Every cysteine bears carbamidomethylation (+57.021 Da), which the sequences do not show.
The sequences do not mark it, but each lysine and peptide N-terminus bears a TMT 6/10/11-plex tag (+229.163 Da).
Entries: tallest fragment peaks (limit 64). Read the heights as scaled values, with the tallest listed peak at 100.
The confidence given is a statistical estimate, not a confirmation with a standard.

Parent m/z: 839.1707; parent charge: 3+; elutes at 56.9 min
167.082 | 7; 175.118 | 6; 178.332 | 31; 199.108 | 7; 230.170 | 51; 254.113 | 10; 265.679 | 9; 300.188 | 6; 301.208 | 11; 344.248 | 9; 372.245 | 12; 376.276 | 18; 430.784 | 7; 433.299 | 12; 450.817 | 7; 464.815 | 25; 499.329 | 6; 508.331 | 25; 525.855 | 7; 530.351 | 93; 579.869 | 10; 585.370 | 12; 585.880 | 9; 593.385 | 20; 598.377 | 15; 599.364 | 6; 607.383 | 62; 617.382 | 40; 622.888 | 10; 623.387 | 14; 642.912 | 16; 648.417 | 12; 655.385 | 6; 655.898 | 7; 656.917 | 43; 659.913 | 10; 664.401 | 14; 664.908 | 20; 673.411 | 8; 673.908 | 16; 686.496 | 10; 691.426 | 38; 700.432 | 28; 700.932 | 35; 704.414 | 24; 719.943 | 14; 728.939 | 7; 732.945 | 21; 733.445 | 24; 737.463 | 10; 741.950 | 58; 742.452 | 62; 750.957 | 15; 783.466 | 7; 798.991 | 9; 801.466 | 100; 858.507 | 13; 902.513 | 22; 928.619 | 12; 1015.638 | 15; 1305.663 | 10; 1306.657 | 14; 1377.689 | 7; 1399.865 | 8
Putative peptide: VKLESPTVSTLTPSSPGK (confident, 99%)
Modified residues: only the fixed ones
Bonds covered: 14 of 17
From protein: Pyrroline-5-carboxylate reductase 2 (PYCR2, Q96C36)
Neutral mass: 2514.490 Da
Explained peaks:
167.082 | 7 "?"; 175.118 | 6 "?"; 178.332 | 31 "?"; 199.108 | 7 "internal-PT"; 230.170 | 51 "cleaved tag"; 254.113 | 10 "?"; 265.679 | 9 "y3++"; 300.188 | 6 "y4-H2O++"; 301.208 | 11 "?"; 344.248 | 9 "?"; 372.245 | 12 "?"; 376.276 | 18 "y1"; 430.784 | 7 "?"; 433.299 | 12 "y2"; 450.817 | 7 "?"; 464.815 | 25 "b4++"; 499.329 | 6 "b5-H2O++"; 508.331 | 25 "b5++"; 525.855 | 7 "?"; 530.351 | 93 "y3"; 579.869 | 10 "?"; 585.370 | 12 "?"; 585.880 | 9 "?"; 593.385 | 20 "?"; 598.377 | 15 "b7-H2O++"; 599.364 | 6 "?"; 607.383 | 62 "b7++"; 617.382 | 40 "y4"; 622.888 | 10 "?"; 623.387 | 14 "?"; 642.912 | 16 "?"; 648.417 | 12 "?"; 655.385 | 6 "?"; 655.898 | 7 "?"; 656.917 | 43 "b8++"; 659.913 | 10 "?"; 664.401 | 14 "?"; 664.908 | 20 "?"; 673.411 | 8 "?"; 673.908 | 16 "?"; 686.496 | 10 "b2"; 691.426 | 38 "b9-H2O++"; 700.432 | 28 "b9++"; 700.932 | 35 "b9++ 13C"; 704.414 | 24 "y5"; 719.943 | 14 "?"; 728.939 | 7 "?"; 732.945 | 21 "?"; 733.445 | 24 "?"; 737.463 | 10 "?"; 741.950 | 58 "b10-H2O++"; 742.452 | 62 "b10-H2O++ 13C"; 750.957 | 15 "b10++"; 783.466 | 7 "?"; 798.991 | 9 "b11-NH3++"; 801.466 | 100 "y6"; 858.507 | 13 "?"; 902.513 | 22 "y7"; 928.619 | 12 "b4"; 1015.638 | 15 "?"; 1305.663 | 10 "?"; 1306.657 | 14 "?"; 1377.689 | 7 "?"; 1399.865 | 8 "b9"

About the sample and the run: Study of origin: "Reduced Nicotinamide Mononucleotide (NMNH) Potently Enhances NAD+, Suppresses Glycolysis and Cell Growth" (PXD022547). The sample material stems from Homo sapiens. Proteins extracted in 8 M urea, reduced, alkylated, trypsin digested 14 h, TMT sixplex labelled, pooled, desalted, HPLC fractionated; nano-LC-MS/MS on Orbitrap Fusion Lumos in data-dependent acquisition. Conditions of this sample: material: cultured cells. Proteins were proteolysed with trypsin. Precursors were fragmented using HCD; instrument: Orbitrap Fusion Lumos.